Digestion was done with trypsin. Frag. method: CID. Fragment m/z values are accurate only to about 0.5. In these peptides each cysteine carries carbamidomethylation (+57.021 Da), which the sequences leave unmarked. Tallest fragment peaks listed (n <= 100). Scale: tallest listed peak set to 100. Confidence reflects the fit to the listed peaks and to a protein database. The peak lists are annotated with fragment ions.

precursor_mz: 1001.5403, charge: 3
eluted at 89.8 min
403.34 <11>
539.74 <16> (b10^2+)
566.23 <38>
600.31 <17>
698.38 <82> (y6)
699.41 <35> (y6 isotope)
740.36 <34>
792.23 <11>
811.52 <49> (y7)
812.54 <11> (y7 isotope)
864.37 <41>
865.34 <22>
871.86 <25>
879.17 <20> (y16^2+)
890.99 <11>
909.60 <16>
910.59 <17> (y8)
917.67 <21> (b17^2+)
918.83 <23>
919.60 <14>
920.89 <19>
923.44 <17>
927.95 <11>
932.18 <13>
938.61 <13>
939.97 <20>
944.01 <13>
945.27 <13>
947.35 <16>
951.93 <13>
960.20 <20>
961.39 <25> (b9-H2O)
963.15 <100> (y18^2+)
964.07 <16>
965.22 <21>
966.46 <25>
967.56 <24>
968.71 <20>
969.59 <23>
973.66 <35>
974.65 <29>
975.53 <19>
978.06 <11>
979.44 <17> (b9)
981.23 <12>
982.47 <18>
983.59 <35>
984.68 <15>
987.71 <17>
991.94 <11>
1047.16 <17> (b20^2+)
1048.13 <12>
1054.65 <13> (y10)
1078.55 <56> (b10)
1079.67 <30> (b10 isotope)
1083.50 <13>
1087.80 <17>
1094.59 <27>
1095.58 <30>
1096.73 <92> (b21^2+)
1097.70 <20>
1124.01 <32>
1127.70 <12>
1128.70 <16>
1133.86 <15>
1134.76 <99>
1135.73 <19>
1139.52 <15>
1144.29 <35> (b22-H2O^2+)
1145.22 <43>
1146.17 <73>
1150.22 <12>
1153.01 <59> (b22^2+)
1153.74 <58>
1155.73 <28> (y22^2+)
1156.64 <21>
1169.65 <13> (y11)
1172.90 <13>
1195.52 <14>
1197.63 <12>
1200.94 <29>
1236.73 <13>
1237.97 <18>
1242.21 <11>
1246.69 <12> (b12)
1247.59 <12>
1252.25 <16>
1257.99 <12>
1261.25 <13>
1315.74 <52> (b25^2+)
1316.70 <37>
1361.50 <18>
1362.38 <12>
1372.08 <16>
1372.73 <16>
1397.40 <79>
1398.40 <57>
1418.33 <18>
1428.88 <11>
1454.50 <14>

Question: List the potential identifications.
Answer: {"HEITVIGDNVPAPITEFDSGVIPLDILK": "almost certain"}

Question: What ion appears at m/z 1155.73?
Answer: The m/z 1155.73 peak is y22^2+, meaning the last 22 residues (GDNVPAPITEFDSGVIPLDILK), charge 2+.